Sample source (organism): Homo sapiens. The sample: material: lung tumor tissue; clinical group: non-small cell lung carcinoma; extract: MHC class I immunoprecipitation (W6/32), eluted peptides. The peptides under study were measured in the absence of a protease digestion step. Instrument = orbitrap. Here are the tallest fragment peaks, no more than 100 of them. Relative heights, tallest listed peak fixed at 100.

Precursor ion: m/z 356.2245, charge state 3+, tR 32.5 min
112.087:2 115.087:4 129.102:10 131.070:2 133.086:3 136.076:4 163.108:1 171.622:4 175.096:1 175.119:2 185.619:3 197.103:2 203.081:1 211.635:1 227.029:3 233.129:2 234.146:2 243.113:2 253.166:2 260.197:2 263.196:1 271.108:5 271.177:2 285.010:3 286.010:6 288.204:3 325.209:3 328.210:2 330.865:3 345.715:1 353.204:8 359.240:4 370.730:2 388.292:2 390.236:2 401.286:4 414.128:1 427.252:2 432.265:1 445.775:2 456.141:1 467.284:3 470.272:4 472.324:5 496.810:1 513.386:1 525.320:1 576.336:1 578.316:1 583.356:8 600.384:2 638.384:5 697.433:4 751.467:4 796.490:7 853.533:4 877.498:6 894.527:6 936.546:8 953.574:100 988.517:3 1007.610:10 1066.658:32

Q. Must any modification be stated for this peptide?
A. No, none.

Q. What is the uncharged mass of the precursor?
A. (m/z − 1.00728) × 3 = 1065.652 Da.

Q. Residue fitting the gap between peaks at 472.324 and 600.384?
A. That is a gap of 128.060, so it matches glutamine (Q) (residue mass 128.059).

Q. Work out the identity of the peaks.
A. 112.087 [Imm-R-NH3], 185.619 [b3^2+], 197.103 [b2-NH3], 234.146 [b4^2+], 271.177 [y2-NH3], 288.204 [y2], 353.204 [b3-NH3], 390.236 [b7^2+], 401.286 [y3], 467.284 [b4], 472.324 [y4], 496.810 [y8-NH3^2+], 578.316 [b5-NH3], 583.356 [y5-NH3], 600.384 [y5], 697.433 [y6], 853.533 [y7], 1066.658 [p]

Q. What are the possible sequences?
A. GRRPQALRL
Conf.: almost certain

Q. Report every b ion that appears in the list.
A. b3, b4 and b7.

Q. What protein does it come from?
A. Tyrosine-protein phosphatase non-receptor type 23 (PTPN23, Q9H3S7), residues 1151 to 1159.

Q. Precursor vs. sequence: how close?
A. Theory gives m/z 356.2246; the error is then -0.3 ppm.

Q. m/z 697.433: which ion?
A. m/z 697.433 represents y6, namely the last 6 residues (PQALRL), charge 1+.